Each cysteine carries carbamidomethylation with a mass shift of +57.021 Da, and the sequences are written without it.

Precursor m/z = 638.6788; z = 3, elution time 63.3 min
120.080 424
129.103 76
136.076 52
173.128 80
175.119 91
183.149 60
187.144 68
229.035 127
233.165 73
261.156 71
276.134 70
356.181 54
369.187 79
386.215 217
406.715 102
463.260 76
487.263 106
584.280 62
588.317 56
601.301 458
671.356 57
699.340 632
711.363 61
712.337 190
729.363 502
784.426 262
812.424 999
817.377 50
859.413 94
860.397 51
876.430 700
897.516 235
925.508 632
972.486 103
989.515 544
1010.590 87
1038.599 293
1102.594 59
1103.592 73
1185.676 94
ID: VREEGQLILFQNTPNR (confidence 0.99)
Modified residues: none | Intensity explained: 89% | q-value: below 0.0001 | Protein match: 85/88 kDa calcium-independent phospholipase A2 (PLA2G6, O60733) | Measured neutral mass: 1913.015 Da | Order not shown by the fragments: V1-Q6, P14-N15
Fragment annotation: 120.080 b2-NH3^2; 175.119 y1; 276.134 FQ internal; 356.181 y6-H2O^2; 369.187 y3-NH3; 386.215 y3; 406.715 b7^2; 463.260 b8^2; 487.263 y4; 584.280 y5-NH3; 601.301 y5; 699.340 b6; 711.363 y6-H2O; 712.337 y6-NH3; 729.363 y6; 784.426 a7; 812.424 b7; 859.413 y7-NH3; 876.430 y7; 897.516 a8; 925.508 b8; 972.486 y8-NH3; 989.515 y8; 1038.599 b9; 1102.594 y9; 1103.592 y9 13C; 1185.676 b10

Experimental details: Material from Homo sapiens was analysed. The sample: material: frontal cortex; clinical group: Alzheimer's disease. The sample was digested using trypsin. The instrument was Orbitrap Eclipse, and the fragmentation method was HCD.